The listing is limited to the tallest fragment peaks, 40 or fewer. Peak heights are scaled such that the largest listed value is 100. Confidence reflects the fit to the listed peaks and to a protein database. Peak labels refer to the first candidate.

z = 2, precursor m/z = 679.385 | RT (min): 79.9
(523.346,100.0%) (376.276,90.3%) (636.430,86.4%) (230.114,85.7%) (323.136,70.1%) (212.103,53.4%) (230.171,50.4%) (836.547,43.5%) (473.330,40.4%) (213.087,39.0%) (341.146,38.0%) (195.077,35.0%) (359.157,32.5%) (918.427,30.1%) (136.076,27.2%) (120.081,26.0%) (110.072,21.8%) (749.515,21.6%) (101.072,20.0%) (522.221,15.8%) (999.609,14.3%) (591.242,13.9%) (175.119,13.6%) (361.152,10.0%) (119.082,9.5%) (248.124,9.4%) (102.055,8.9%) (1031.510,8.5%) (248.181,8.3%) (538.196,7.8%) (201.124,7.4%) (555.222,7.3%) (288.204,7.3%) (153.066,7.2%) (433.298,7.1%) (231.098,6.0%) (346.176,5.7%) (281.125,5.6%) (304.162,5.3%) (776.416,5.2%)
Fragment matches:
Q immonium: 101.072
a1: 102.055
F immonium: 120.081
Y immonium: 136.076
internal-SI: 201.124
internal-TQ-H2O: 212.103
b2-H2O: 213.087
internal-TQ: 230.114
intact tag: 230.171
b2: 231.098
b3-H2O: 341.146
b3: 359.157
y1: 376.276
b4: 522.221
y2: 523.346
b5-H2O: 591.242
y3: 636.430
y4: 749.515
y5: 836.547
y6: 999.609
Candidate: [Acetyl]-STQYSILFK[TMT6plex]
Probability correct: 99%
PTMs: acetylation on the N-terminus and a TMT 6/10/11-plex tag on K9
Molecular formula: C61[13C]4H101N12[15N]O18
Calculated monoisotopic mass: 1356.7492 Da
Backbone bonds with an ion: 7 of 8
From protein: Superkiller complex protein 8 (SKIC8, A0A669CCH8)
Protein's organism: Oreochromis niloticus
Precursor neutral mass: 1356.755 Da

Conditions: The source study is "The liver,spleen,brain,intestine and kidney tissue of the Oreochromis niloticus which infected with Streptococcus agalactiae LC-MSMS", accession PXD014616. This sample is of Oreochromis niloticus niloticus origin. The sample: fraction: 5. Protease: trypsin. Precursors were fragmented using HCD; instrument: Q Exactive.